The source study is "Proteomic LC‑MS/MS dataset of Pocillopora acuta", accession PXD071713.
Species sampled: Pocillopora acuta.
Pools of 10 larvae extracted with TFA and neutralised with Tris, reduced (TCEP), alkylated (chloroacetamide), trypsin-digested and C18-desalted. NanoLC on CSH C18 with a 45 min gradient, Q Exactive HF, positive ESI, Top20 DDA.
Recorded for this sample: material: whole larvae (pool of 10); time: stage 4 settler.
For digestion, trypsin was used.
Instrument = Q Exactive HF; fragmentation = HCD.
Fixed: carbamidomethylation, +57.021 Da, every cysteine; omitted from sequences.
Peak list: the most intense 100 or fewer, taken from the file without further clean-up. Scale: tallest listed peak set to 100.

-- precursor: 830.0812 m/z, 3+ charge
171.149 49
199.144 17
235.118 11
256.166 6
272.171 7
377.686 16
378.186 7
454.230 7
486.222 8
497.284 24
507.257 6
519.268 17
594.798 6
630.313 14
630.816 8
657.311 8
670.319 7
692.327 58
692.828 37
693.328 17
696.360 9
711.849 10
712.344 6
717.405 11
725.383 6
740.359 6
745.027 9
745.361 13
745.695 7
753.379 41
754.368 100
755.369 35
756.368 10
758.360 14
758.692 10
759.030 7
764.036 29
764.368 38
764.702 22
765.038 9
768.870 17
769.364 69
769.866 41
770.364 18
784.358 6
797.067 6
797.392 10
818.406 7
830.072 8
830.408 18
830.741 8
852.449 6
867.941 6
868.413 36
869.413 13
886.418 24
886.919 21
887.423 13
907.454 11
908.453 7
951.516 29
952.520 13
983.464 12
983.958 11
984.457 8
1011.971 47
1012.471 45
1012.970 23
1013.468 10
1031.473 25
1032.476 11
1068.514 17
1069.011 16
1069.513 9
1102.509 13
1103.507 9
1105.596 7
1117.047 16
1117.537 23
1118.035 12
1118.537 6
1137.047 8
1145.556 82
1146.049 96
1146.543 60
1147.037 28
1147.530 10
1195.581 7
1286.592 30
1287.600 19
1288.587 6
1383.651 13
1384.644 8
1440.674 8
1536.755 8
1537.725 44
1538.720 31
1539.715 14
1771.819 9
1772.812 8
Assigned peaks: 171.149 is a2 | 199.144 is b2 | 235.118 is HP internal | 256.166 is b3 | 272.171 is y2 | 377.686 is y6++ | 378.186 is y6++ M+1 | 497.284 is y4 | 507.257 is PGPP(ox)AA internal | 657.311 is y5 | 692.327 is y12++ | 692.828 is y12++ M+1 | 693.328 is y12++ M+2 | 717.405 is b8 | 745.027 is y21+++ | 745.361 is y21+++ M+1 | 745.695 is y21+++ M+2 | 754.368 is y6 | 755.369 is y6 M+1 | 756.368 is y6 M+2 | 764.036 is y22+++ | 764.368 is y22+++ M+1 | 764.702 is y22+++ M+2 | 765.038 is y22+++ M+3 | 769.364 is y14++ | 769.866 is y14++ M+1 | 770.364 is y14++ M+2 | 867.941 is b18++ | 868.413 is y7 | 869.413 is y7 M+1 | 886.418 is y16++ | 886.919 is y16++ M+1 | 887.423 is y16++ M+2 | 907.454 is b19-H2O++ | 951.516 is b10 | 952.520 is b10 M+1 | 983.464 is y18++ | 983.958 is y18++ M+1 | 984.457 is y18++ M+2 | 1011.971 is y19++ | 1012.471 is y19++ M+1 | 1012.970 is y19++ M+2 | 1013.468 is y19++ M+3 | 1031.473 is y8 | 1032.476 is y8 M+1 | 1068.514 is y20++ | 1069.011 is y20++ M+1 | 1069.513 is y20++ M+2 | 1102.509 is y9 | 1103.507 is y9 M+1 | 1105.596 is b12 | 1117.047 is y21++ | 1137.047 is y22-NH3++ | 1145.556 is y22++ | 1146.049 is y22++ M+1 | 1146.543 is y22++ M+2 | 1147.037 is y22++ M+3 | 1286.592 is y11 | 1287.600 is y11 M+1 | 1383.651 is y12 | 1384.644 is y12 M+1 | 1440.674 is y13 | 1537.725 is y14 | 1538.720 is y14 M+1 | 1539.715 is y14 M+2 | 1771.819 is y16 | 1772.812 is y16 M+1
Candidates:
#1 VVGPIGGHPHPGPP(ox)AAYNPCPQPR [90%]
PTMs: oxidation on P14
Mass error: -0.5 ppm
Intensity explained: 82%
Precursor neutral mass: 2487.222 Da
Residues whose order the peaks leave open: G7-H8, P9-H10, P14-A15, P21-Q22, P23-R24